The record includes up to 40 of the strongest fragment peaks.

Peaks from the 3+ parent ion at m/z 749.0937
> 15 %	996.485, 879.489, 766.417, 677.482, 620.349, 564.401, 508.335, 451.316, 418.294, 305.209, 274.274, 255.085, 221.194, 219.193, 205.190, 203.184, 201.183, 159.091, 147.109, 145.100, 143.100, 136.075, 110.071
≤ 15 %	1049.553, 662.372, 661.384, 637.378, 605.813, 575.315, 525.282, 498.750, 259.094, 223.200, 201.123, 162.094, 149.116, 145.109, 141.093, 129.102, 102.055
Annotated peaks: intact tag = 305.209 | b1 = 418.294 | y1 = 451.316 | y2 = 564.401 | b3 = 620.349 | y3 = 677.482 | b6 = 996.485
Ranking:
* (itraq8)-LSDFNDITNMLLLK(itraq8) (good)
Modifications: an iTRAQ 8-plex tag on the N-terminus and an iTRAQ 8-plex tag on K14
Calculated mass: 2244.2649 Da
Mass error: -2.5 ppm
Intensity explained: 29%
Backbone bonds with an ion: 6 of 13
Protein match: DNA-dependent protein kinase catalytic subunit (PRKDC, P78527)
Residues the ladder does not order: S2-D3, F4-D6, I7-L11

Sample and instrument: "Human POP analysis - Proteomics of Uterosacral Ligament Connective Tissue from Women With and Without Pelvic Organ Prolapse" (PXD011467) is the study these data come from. Sample source (organism): Homo sapiens. Sample conditions: material: uterosacral ligament connective tissue. enzyme=trypsin. The mass spectrometer was Q Exactive.